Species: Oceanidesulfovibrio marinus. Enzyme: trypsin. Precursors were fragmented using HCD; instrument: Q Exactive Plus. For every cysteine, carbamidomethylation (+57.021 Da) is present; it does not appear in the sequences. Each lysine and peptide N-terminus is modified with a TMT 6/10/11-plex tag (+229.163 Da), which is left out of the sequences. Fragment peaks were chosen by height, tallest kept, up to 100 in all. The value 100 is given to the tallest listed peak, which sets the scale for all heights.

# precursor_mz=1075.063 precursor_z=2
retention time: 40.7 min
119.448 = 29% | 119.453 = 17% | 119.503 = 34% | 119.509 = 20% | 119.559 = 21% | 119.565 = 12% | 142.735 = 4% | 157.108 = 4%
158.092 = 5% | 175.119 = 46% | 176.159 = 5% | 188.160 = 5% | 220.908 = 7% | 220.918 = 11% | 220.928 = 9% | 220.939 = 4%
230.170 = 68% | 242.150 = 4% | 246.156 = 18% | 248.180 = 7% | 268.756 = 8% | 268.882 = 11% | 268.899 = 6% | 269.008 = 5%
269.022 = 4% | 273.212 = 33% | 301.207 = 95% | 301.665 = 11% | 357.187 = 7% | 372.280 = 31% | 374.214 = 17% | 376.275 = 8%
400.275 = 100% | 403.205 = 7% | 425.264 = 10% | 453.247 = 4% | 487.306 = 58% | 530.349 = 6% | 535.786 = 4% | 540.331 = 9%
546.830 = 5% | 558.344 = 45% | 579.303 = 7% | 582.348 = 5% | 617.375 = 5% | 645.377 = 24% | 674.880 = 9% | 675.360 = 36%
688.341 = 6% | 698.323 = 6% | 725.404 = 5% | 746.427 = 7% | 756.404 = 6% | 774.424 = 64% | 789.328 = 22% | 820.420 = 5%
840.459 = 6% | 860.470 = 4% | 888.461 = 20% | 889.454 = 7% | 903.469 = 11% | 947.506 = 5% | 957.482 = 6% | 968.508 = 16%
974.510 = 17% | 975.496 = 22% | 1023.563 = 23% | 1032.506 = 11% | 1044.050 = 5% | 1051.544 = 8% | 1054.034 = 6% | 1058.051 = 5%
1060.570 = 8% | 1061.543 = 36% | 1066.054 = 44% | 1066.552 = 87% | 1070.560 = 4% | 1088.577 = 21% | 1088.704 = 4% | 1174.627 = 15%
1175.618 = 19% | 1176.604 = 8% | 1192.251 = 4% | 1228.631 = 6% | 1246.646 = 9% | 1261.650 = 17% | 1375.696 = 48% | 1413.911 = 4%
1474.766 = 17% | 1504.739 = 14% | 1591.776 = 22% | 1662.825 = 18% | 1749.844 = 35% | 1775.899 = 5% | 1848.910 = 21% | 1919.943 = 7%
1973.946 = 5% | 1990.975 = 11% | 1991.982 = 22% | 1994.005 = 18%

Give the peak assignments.
y1-H2O = 157.108 | y1-NH3 = 158.092 | y1 = 175.119 | whole tag = 230.170 | internal LQ = 242.150 | y2 = 246.156 | a1 = 273.212 | b1 = 301.207 | y3-NH3 = 357.187 | a2 = 372.280 | y3 = 374.214 | b2 = 400.275 | b3 = 487.306 | a4 = 530.349 | b4-H2O = 540.331 | b4 = 558.344 | y11-NH3++ = 579.303 | b5 = 645.377 | y6 = 675.360 | a6 = 746.427 | b6-H2O = 756.404 | b6 = 774.424 | a7 = 860.470 | b7 = 888.461 | y8 = 903.469 | b8-H2O = 957.482 | y9 = 974.510 | b8 = 975.496 | y10 = 1061.543 | precursor-H2O++ = 1066.054 | precursor-NH3++ = 1066.552 | b9-H2O = 1070.560 | b9 = 1088.577 | y11 = 1174.627 | b10 = 1175.618 | b11-H2O = 1228.631 | b11 = 1246.646 | y12 = 1261.650 | b12 = 1375.696 | b13 = 1474.766 | y14 = 1504.739 | y15 = 1591.776 | b15 = 1662.825 | y17 = 1749.844 | b16 = 1775.899 | y18 = 1848.910

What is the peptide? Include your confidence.
  AVSASENSLSAEVGMLQAR: 99%

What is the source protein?
Methyl-accepting chemotaxis protein (E8L03_07410, A0ABX6NDT7), residues 40 to 58; it is shared, with other genes numbering 1.

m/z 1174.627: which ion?
The ion y11 accounts for m/z 1174.627: the last 11 residues (LSAEVGMLQAR), charge 1+.

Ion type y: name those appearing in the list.
y1, y2, y3, y6, y8, y9, y10, y11, y12, y14, y15, y17 and y18.